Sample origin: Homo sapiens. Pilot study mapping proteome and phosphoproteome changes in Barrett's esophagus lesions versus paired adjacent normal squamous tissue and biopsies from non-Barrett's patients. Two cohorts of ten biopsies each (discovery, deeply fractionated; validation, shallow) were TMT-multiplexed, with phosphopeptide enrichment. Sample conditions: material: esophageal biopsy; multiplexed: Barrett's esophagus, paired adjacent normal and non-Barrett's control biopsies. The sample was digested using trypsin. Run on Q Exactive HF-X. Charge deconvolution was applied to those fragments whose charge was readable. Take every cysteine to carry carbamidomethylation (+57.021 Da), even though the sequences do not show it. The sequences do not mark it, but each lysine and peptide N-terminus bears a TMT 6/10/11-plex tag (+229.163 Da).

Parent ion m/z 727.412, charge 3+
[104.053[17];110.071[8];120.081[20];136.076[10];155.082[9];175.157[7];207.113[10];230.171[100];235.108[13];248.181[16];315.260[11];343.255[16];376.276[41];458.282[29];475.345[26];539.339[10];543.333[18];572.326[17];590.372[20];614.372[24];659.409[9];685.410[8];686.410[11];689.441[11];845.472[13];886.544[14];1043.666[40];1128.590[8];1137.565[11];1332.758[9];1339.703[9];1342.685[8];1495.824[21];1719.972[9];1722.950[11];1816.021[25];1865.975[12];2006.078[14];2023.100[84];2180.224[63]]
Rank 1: LDNIYSSDKFYK
P(correct): 99%
Other contenders: none found
Theoretical neutral mass: 2179.2134 Da; Intensity explained: 53%; Protein: Apolipoprotein B-100 (APOB, P04114); Taxon: Homo sapiens; Observed mass: 2179.214 Da; Residues whose order the peaks leave open: S6-D8
Peak annotations:
mz,ion
120.081,F immonium
136.076,Y immonium
230.171,tag ion
315.260,a1
343.255,b1
376.276,y1
458.282,b2
539.339,y2
572.326,b3
685.410,b4
686.410,y3
1043.666,y4
1137.565,b8
1332.758,y7
1495.824,y8
1722.950,y10
2180.224,parent